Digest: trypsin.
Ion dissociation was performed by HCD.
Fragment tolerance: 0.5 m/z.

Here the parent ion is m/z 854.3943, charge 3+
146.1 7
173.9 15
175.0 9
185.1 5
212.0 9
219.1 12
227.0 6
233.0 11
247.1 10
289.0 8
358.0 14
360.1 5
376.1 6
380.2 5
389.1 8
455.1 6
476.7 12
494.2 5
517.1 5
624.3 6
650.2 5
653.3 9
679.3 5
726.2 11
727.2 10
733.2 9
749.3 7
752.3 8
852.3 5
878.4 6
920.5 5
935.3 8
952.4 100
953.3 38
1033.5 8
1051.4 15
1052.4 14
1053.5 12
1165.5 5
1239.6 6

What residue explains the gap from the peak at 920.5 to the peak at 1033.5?
With a residue mass of 113.1, leucine or isoleucine (L/I) matches the gap of 113.0.

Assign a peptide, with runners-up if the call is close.
VFYPELGNIGC[Carbamidomethyl]M[Oxidation]IVPEC[Carbamidomethyl]NNYR (secure)

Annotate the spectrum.
y5: 726.2
y7: 952.4
y7++: 476.7
y8: 1051.4
y14++: 878.4
b2: 247.1
b6: 749.3
b8: 920.5
b9: 1033.5
y7-NH3: 935.3
a2: 219.1
y7 M+1: 953.3

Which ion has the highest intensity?
The peak at m/z 952.4 is the ion y7, which here means the last 7 residues (PECNNYR), charge 1+.

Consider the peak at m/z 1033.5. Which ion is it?
m/z 1033.5 represents b9, namely the first 9 residues (VFYPELGNI), charge 1+.

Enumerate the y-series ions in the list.
y5, y7, y8 and y14.

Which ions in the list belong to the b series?
b2, b6, b8 and b9.